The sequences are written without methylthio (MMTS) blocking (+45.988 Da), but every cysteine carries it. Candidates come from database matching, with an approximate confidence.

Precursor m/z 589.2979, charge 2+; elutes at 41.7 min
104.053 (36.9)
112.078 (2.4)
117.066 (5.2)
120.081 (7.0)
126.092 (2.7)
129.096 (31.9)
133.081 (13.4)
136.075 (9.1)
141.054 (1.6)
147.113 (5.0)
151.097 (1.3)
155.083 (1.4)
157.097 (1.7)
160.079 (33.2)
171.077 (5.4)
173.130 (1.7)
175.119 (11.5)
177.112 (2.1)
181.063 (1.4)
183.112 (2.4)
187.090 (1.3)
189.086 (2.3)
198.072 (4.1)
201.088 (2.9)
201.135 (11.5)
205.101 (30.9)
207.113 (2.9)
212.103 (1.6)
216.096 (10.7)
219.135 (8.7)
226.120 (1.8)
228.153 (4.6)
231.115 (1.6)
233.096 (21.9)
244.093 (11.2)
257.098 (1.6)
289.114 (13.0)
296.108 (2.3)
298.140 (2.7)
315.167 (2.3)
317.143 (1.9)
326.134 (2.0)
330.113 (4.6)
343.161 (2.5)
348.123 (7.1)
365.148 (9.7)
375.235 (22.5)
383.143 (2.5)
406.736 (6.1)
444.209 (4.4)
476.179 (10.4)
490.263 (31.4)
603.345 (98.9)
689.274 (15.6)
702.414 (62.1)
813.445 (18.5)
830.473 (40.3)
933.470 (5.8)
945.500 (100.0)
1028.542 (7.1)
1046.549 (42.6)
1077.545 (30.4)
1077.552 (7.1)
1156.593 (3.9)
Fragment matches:
  945.50 y8
  603.35 y5
  702.41 y6
  1046.55 y9
  830.47 y7
  104.05 immonium M
  490.26 y4
  205.10 a2
  375.24 y3
  233.10 b2
  813.45 y7-NH3
  175.12 y1
  244.09 int DQ
  216.10 int DQ-CO
  476.18 b4
  1028.54 y9-H2O
  348.12 b3
  406.74 y7-H2O++
  330.11 b3-H2O
  444.21 int TDQV
  343.16 int DQV
Peptide candidates:
#1 MTDQVLDSIR 99%
Modified residues: none; Theoretical neutral mass: 1176.5809 Da; Precursor error: +0.3 ppm; Backbone bonds with an ion: 8 of 9; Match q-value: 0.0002

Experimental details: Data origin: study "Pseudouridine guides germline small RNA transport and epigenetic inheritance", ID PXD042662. Sample source (organism): Arabidopsis thaliana. The study asks whether pseudouridine marks inherited germline small RNAs in Arabidopsis and mouse. This proteomics part immunoprecipitates GFP-tagged NHP2, a cofactor of the pseudouridine synthase DKC1, from Arabidopsis plants and compares it with control immunoprecipitations from wild-type Col-0 plants to find interacting proteins such as Argonautes. Recorded for this sample: extract: anti-GFP immunoprecipitation. Peptides were produced with trypsin as the protease. Spectra were acquired on Orbitrap Exploris 480.